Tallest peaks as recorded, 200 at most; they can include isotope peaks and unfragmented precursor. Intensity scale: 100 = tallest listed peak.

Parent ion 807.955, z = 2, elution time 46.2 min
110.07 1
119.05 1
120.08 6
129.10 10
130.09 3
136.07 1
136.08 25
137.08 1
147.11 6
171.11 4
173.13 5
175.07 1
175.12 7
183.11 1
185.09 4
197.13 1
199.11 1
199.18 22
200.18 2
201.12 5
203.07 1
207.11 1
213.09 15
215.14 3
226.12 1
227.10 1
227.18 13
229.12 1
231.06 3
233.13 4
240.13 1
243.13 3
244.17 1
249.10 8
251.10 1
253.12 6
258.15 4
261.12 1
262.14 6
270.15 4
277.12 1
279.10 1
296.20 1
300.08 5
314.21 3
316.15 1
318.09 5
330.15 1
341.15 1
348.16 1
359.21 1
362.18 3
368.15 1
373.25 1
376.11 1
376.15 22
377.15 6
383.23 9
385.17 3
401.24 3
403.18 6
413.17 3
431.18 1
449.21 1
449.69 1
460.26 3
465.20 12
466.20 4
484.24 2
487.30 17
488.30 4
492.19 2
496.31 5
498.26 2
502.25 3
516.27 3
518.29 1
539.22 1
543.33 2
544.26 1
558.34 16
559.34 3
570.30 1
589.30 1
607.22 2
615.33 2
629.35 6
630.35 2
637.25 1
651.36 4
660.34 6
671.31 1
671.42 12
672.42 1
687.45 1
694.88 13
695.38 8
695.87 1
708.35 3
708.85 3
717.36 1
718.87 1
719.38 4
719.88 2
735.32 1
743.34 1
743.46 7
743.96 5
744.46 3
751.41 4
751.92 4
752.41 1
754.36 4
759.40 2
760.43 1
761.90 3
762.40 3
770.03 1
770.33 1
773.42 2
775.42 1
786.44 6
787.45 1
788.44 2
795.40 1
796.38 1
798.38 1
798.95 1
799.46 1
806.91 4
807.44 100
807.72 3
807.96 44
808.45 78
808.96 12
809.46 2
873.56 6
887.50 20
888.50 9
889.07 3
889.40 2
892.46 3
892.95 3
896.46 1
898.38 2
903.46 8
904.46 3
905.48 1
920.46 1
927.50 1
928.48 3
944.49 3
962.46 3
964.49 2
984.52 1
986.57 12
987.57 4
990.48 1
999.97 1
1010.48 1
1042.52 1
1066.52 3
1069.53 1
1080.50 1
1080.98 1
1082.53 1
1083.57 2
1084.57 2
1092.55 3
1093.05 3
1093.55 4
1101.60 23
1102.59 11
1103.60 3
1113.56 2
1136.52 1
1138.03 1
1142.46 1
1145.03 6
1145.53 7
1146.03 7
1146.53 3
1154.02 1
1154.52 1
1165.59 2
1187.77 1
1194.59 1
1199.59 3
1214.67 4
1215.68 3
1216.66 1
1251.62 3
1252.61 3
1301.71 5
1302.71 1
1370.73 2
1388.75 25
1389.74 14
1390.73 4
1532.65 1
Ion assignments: 147.11 [y1 +K], 487.30 [y4 +PSR], 558.34 [y5 +A], 671.42 [y6 +I], 887.50 [y8 +TD], 986.57 [y9 +V], 1101.60 [y10 +D], 1214.67 [y11 +L], 1301.71 [y12 +S], 651.36 [y12 2+], 1388.75 [y13 +S], 694.88 [y13 2+], 751.41 [y14 2+ +I], 227.18 [b2 +II], 314.21 [b3 +S], 401.24 [b4 +S], 629.35 [b6 +LD], 944.49 [b9 +VTD], 129.10 [y1-H2O], 130.09 [y1-NH3], 1083.57 [y10-H2O], 1370.73 [y13-H2O], 296.20 [b3-H2O], 383.23 [b4-H2O], 496.31 [b5-H2O], 199.18 [a2], 373.25 [a4], 798.95 [precursor-H2O 2+], 807.96 [precursor 2+], 173.13 [internal IS-CO], 175.07 [internal SS], 183.11 [internal IS-H2O], 185.09 [internal PS], 201.12 [internal IS], 229.12 [internal LD], 316.15 [internal SLD], 403.18 [internal SSLD], 431.18 [internal DVTD], 200.18 [a2 isotope], 488.30 [y4 isotope], 559.34 [y5 isotope], 630.35 [b6 isotope], 672.42 [y6 isotope], 695.38 [y13 2+ isotope], 751.92 [y14 2+ isotope], 752.41 [y14 2+ 2nd isotope], 799.46 [precursor-H2O 2+ isotope], 888.50 [y8 isotope], 987.57 [y9 isotope], 1084.57 [y10-H2O isotope], 1102.59 [y10 isotope], 1215.68 [y11 isotope], 1302.71 [y12 isotope], 1389.74 [y13 isotope]
ID: IISSLDVTDIAPSRK
How sure: 0.99
Intensity explained: 39% | Species: Homo sapiens | Residues the ladder does not order: T8-D9, P12-R14

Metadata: Taxonomy: Homo sapiens. Ions fragmented via HCD.